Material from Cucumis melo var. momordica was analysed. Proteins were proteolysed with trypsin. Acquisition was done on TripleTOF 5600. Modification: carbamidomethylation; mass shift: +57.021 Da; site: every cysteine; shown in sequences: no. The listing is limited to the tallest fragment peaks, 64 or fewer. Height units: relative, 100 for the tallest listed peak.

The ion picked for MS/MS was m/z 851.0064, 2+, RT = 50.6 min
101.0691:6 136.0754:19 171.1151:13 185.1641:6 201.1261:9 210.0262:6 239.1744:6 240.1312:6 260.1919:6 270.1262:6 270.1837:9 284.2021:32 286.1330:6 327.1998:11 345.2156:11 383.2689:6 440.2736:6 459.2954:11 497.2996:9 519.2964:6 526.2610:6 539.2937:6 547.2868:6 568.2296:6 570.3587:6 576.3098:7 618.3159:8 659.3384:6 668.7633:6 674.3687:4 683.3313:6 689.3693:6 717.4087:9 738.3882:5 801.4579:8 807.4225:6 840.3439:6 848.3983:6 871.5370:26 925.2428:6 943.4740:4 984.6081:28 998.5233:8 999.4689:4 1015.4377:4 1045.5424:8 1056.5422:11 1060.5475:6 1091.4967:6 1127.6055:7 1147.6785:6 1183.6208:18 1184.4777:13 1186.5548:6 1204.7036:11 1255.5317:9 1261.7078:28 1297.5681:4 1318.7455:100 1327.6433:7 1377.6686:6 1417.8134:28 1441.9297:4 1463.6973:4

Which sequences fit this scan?
AVIVGGGYIGLELGAALK - very strong, 99%

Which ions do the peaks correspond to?
imm(Y) (136.0754), b(2) (171.1151), y(2) (260.1919), internal IVG (270.1837), b(3) (284.2021), b(4) (383.2689), y(5) (459.2954), b(6) (497.2996), b(8) (717.4087), y(9) (871.5370), y(10) (984.6081), y(11) (1147.6785), y(12) (1204.7036), y(13) (1261.7078), y(14) (1318.7455), y(15) (1417.8134)

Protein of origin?
monodehydroascorbate reductase (NADH) (E5676_scaffold352G003660, A0A5D3DNM4), residues 166 to 183.